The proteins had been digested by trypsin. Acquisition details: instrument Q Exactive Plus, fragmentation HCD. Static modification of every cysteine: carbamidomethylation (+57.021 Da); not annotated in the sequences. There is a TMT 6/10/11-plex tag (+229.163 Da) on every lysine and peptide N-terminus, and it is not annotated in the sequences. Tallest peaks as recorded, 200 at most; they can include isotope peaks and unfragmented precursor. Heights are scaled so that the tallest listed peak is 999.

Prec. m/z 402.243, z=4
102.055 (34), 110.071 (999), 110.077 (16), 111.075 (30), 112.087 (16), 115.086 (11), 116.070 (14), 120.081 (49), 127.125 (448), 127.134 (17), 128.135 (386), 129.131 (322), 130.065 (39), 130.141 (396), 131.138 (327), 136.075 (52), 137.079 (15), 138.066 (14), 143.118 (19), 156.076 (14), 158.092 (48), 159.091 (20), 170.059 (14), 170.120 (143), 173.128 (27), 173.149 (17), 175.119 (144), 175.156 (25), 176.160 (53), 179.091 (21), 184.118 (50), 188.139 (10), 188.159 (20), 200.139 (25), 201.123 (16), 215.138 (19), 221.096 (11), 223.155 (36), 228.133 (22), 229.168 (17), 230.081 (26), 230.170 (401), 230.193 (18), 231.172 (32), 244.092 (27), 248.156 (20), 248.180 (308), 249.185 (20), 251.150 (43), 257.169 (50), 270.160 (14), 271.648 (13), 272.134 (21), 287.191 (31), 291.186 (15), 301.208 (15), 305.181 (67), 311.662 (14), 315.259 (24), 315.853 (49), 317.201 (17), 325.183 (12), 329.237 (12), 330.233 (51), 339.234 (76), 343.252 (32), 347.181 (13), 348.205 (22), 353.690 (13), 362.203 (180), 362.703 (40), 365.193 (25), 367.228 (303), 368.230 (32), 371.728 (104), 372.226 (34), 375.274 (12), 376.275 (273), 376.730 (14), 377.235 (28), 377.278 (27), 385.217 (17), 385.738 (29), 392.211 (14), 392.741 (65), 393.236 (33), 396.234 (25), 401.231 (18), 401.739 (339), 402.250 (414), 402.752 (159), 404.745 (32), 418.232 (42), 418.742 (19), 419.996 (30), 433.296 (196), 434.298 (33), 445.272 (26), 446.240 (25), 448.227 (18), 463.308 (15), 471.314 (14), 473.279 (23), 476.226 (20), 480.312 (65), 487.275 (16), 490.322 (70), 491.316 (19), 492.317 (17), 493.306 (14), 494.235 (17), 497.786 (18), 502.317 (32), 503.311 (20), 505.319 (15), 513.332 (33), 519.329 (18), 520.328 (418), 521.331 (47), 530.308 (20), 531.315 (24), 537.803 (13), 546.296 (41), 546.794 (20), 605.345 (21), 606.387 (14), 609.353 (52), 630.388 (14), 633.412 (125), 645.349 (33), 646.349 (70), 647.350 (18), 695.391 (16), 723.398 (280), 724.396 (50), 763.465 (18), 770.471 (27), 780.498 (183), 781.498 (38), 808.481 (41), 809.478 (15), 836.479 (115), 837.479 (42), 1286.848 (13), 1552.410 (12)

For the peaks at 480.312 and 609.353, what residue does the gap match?
That is a gap of 129.041, so it matches glutamate (E) (residue mass 129.043).

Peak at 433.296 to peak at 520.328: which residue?
The two peaks differ by 87.032; this matches serine (S), residue mass 87.032.

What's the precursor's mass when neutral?
Multiplying (m/z − 1.00728) by 4 gives a neutral mass of 1604.943 Da.

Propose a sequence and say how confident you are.
HIENIHLSGK (prob. 0.99)

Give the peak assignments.
102.055 Imm-E, 110.071 Imm-H, 111.075 Imm-H M+1, 127.125 reporter ion, 127.134 reporter ion, 128.135 reporter ion, 129.131 reporter ion, 130.141 reporter ion, 131.138 reporter ion, 173.128 int. LS-CO, 184.118 b(1)^2, 200.139 int. NI-CO, 201.123 int. LS, 223.155 int. IH-CO, 228.133 int. NI, 230.170 cleaved tag, 231.172 cleaved tag M+1, 244.092 int. EN, 251.150 int. IH, 305.181 b(3)^2, 325.183 b(6)^3, 339.234 a(1), 353.690 b(4)-NH3^2, 362.203 b(4)^2, 362.703 b(4)^2 M+1, 365.193 int. NIH, 367.228 b(1), 368.230 b(1) M+1, 376.275 y(1), 376.730 y(5)-H2O^2, 377.278 y(1) M+1, 385.738 y(5)^2, 418.742 b(5)^2, 433.296 y(2), 434.298 y(2) M+1, 480.312 b(2), 487.275 b(6)^2, 494.235 int. ENIH, 502.317 y(3)-H2O, 520.328 y(3), 521.331 y(3) M+1, 609.353 b(3), 633.412 y(4), 723.398 b(4), 724.396 b(4) M+1, 770.471 y(5), 808.481 a(5), 809.478 a(5) M+1, 836.479 b(5), 837.479 b(5) M+1

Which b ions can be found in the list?
b1, b2, b3, b4, b5 and b6.

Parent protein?
Zinc finger protein 462 (ZNF462, A0A8V0YNC3), residues 459 to 468.

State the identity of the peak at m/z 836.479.
That's b(5) at m/z 836.479, in other words the first 5 residues (HIENI), charge 1+.

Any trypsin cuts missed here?
Count: 0.